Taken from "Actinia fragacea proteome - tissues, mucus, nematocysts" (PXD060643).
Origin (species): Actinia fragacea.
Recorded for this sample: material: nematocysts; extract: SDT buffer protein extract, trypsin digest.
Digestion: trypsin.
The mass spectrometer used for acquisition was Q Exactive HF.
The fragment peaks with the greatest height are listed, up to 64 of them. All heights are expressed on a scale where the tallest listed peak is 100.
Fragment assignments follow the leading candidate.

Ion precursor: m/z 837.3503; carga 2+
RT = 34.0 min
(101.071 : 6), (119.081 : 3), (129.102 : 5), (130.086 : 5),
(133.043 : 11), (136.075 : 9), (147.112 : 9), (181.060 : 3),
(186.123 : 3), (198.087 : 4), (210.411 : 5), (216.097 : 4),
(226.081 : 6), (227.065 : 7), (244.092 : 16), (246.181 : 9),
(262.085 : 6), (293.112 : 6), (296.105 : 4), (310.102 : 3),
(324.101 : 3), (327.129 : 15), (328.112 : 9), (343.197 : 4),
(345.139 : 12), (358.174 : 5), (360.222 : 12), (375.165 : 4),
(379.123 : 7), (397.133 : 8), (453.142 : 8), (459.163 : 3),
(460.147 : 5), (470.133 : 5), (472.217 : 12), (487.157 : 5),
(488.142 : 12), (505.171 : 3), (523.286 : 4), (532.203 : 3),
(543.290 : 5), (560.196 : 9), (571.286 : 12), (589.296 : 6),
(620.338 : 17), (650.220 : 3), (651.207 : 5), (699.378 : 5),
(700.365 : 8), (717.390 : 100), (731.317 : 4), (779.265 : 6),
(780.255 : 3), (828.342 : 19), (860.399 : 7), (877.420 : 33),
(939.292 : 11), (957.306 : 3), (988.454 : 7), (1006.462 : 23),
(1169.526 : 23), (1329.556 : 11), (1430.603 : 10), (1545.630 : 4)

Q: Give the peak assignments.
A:
147.112,y1
246.181,y2
360.222,y3
523.286,y4
620.338,y5
717.390,y6
877.420,y7
1006.462,y8
1169.526,y9
1329.556,y10
1430.603,y11
1545.630,y12
244.092,b2
345.139,b3
505.171,b4
957.306,b7
129.102,y1-H2O
130.086,y1-NH3
343.197,y3-NH3
700.365,y6-NH3
860.399,y7-NH3
988.454,y8-H2O
226.081,b2-H2O
227.065,b2-NH3
327.129,b3-H2O
328.112,b3-NH3
487.157,b4-H2O
488.142,b4-NH3
650.220,b5-H2O
651.207,b5-NH3
779.265,b6-H2O
780.255,b6-NH3
939.292,b7-H2O
101.071,a1
216.097,a2
828.342,parent-H2O++
262.085,int. TC[+57.0215]
293.112,int. YE
296.105,int. C[+57.0215]Y-CO
324.101,int. C[+57.0215]Y
358.174,int. PPY
375.165,int. PYN
453.142,int. C[+57.0215]YE
472.217,int. PPYN
571.286,int. PPYNV
133.043,immonium C(cam)
136.075,immonium Y

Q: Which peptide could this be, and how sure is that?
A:
#1 QDTC[+57.0215]YEC[+57.0215]PPYNVK: 99%

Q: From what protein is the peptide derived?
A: Uncharacterized protein LOC116305510 (LOC116305510, A0A6P8IZY8, Actinia tenebrosa), residues 263 to 275; number of other genes with the same peptide: 2.

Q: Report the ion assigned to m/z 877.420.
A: m/z 877.420 is y7: the last 7 residues (CPPYNVK), charge 1+.

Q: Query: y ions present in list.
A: y1, y2, y3, y4, y5, y6, y7, y8, y9, y10, y11 and y12.